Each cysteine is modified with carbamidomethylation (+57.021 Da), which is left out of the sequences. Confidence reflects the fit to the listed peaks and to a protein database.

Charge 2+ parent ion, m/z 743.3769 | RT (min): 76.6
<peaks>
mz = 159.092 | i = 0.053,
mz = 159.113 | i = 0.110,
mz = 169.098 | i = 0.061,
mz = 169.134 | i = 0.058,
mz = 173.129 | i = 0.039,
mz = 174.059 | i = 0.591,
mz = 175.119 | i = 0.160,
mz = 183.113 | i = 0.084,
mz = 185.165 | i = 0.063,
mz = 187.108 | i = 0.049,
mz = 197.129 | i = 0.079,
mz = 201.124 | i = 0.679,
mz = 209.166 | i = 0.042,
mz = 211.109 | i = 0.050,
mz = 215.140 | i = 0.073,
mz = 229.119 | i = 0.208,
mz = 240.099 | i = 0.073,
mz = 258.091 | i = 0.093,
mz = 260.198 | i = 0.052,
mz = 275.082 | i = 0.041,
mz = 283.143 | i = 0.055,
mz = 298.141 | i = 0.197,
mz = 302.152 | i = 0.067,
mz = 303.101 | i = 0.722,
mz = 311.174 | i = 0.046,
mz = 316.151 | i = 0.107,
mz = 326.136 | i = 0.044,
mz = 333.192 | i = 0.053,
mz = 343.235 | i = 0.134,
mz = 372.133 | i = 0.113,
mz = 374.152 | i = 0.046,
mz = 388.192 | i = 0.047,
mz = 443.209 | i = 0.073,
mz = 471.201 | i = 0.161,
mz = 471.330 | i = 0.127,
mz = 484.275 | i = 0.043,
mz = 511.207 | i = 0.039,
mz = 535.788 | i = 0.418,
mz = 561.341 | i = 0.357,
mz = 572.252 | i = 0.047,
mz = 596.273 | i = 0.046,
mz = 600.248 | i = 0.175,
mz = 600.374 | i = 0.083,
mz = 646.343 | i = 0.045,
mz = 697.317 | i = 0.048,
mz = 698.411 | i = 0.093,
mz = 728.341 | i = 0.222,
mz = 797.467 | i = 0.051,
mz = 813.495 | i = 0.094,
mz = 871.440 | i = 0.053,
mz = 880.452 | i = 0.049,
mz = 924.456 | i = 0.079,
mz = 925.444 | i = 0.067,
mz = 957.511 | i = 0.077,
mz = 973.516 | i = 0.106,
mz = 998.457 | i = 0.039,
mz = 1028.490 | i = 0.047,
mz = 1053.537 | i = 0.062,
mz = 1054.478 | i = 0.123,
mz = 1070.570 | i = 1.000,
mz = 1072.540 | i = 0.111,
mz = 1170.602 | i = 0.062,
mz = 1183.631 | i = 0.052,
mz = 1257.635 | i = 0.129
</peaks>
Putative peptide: [Delta:H(2)C(2)]-M[Oxidation]EIPCNVEKPVK
Match probability: 0.90
Monoisotopic mass: 1484.7367 Da | Mass error: +1.7 ppm | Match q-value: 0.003 | Neutral mass: 1484.739 Da | Order taken from the database: C5-V7, P10-K12
Labelled peaks:
* 343.235 = y3
* 471.330 = y4
* 600.374 = y5
* 973.516 = y8
* 1070.570 = y9
* 535.788 = y9++
* 174.059 = b1
* 303.101 = b2
* 1053.537 = y9-NH3
* 388.192 = a3
* 169.134 = internal PV-CO
* 197.129 = internal PV
* 201.124 = internal VE-CO
* 211.109 = internal VE-H2O
* 229.119 = internal VE
* 258.091 = internal PC
* 275.082 = internal CN
* 372.133 = internal PCN
* 374.152 = internal CNV
* 471.201 = internal PCNV
* 600.248 = internal PCNVE
* 728.341 = internal PCNVEK

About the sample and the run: Species: Bombyx mori. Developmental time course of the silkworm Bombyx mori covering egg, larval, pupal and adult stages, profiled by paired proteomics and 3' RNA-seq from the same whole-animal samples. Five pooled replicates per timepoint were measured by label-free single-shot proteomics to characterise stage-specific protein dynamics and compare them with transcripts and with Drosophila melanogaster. Proteolytic enzyme: trypsin. How were the spectra acquired? On Orbitrap Exploris 480, using HCD.